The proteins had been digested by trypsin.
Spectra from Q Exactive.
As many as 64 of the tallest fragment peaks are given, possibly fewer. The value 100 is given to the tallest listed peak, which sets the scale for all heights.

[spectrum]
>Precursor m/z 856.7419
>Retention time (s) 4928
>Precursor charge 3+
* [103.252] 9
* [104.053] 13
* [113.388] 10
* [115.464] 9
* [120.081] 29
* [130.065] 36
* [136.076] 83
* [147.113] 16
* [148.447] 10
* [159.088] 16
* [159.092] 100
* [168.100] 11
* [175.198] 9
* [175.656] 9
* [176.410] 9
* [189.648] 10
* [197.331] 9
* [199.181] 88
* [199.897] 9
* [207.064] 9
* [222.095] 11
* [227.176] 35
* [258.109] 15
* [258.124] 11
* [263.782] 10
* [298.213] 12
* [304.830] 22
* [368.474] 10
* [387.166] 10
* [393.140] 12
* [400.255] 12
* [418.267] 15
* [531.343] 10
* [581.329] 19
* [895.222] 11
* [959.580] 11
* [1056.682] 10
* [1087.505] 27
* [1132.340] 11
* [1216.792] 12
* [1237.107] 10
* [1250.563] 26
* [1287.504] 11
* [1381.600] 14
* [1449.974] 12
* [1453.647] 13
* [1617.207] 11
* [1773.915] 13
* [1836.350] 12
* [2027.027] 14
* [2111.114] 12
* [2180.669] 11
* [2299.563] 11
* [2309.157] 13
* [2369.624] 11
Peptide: LIAADAFVEWAMYNDNYYGTLK - fairly high, 90%
Modified residues: none
Elemental formula: C120H170N26O35S
Monoisotopic mass: 2567.2043 Da
Explained intensity: 55%
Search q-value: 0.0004
Precursor neutral mass: 2567.204 Da
Residues whose order the peaks leave open: A4-A11, N14-Y17, G19-L21
Annotated peaks: {"147.113": "y1", "418.267": "y4", "581.329": "y5", "1087.505": "y9", "1250.563": "y10", "1381.600": "y11", "227.176": "b2", "298.213": "b3", "400.255": "y4-H2O", "199.181": "a2", "258.109": "int(AAD)", "258.124": "int(WA)", "387.166": "int(EWA)", "393.140": "int(YND)", "104.053": "immonium M", "120.081": "immonium F", "136.076": "immonium Y", "159.092": "immonium W"}